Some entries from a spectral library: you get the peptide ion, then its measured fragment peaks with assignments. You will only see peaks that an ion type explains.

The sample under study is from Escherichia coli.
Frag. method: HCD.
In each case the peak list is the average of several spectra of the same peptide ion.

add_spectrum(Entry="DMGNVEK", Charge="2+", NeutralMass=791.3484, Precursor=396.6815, masses=np.array([129.102,130.085,147.112,219.079,229.064,247.074,258.143,271.139,276.154,303.111,375.222,400.181,489.265,490.260,529.259,546.286,677.322]), heights=np.array([30,16,29,100,3,9,26,25,26,2,14,7,7,2,3,98,6]), ion=["y(1)-H2O","y(1)-NH3","y(1)","a(2)","b(2)-H2O","b(2)","y(2)-H2O","internal-GNV","y(2)","internal-MGN","y(3)","internal-GNVE","y(4)","y(4)+i","y(5)-NH3","y(5)","y(6)"])
Reliability: 99%

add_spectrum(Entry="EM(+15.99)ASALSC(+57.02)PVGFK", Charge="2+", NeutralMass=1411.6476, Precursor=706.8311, masses=np.array([102.055,104.053,120.081,129.102,130.086,147.113,157.133,169.133,185.128,197.128,201.123,213.087,219.079,254.149,259.075,277.085,284.124,294.181,330.111,348.121,351.203,417.143,488.180,547.324,794.387,907.470,978.508,1065.540,1136.578]), heights=np.array([14,8,39,44,25,48,24,15,11,14,16,36,11,9,100,34,9,11,42,12,41,20,17,67,63,43,35,30,38]), ion=["a(1)","imm M","imm F","y(1)-H2O","y(1)-NH3","y(1)","internal-AL-CO","internal-PV-CO","internal-AL","internal-PV","internal-LS","b(2)-CH4SO","internal-M(+15.99)A","internal-PVG","b(2)-H2O","b(2)","b(3)-CH4SO","y(2)","b(3)-H2O","b(3)","y(3)","b(4)-H2O","b(5)-H2O","y(5)","y(7)","y(8)","y(9)","y(10)","y(11)"])
Reliability: 99%

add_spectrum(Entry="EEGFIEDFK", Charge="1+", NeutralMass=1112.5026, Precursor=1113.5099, masses=np.array([86.097,120.081,129.102,147.112,243.134,294.182,358.160,409.208,435.188,445.171,463.181,520.238,538.250,558.253,651.333,855.421,1095.501]), heights=np.array([62,99,29,37,17,100,24,46,23,42,45,19,68,19,24,22,35]), ion=["imm L/I","imm F","y(1)-H2O","y(1)","internal-IE","y(2)","internal-IED","y(3)","a(4)","b(4)-H2O","b(4)","y(4)-H2O","y(4)","b(5)-H2O","y(5)","y(7)","p-H2O"])
Reliability: 99%